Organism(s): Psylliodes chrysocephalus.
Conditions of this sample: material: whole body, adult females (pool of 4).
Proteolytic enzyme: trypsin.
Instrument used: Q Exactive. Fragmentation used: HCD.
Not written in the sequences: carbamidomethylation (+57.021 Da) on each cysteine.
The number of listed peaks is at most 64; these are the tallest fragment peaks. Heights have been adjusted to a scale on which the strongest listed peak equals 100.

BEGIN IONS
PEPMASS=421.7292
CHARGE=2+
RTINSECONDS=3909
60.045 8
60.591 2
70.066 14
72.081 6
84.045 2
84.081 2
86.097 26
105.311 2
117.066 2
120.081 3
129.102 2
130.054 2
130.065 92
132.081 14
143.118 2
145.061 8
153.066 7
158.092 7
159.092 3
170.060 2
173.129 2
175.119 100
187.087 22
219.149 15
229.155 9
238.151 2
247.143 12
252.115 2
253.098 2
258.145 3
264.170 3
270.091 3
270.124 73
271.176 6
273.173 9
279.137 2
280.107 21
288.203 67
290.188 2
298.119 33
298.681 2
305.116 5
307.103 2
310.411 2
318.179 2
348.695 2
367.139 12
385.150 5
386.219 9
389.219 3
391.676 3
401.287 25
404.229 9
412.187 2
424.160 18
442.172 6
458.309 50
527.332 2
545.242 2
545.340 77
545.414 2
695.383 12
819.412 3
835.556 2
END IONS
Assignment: (pyro)-QWSGLLR - firm, 99%
Calculated monoisotopic mass: 841.4446 Da
Share of listed intensity explained: 67%
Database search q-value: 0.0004
Source protein: Phospholipid scramblase (PSYICH_LOCUS4469, A0A9P0CQ43)
Taxon: Psylliodes chrysocephalus
Neutral mass: 841.444 Da
Stretches of unproven order: Q1-W2
Peak labels: imm(S) (60.05) | a1+ (84.05) | imm(L/I) (86.10) | internal SG-CO (117.07) | internal SG (145.06) | y1-NH3+ (158.09) | imm(W) (159.09) | y1+ (175.12) | internal SGL (258.15) | y5-H2O++ (264.17) | a2+ (270.12) | y2-NH3+ (271.18) | y5++ (273.17) | b2-H2O+ (280.11) | y2+ (288.20) | b2+ (298.12) | b3-H2O+ (367.14) | b3+ (385.15) | y3+ (401.29) | b4-H2O+ (424.16) | b4+ (442.17) | y4+ (458.31) | y5-H2O+ (527.33) | y5+ (545.34)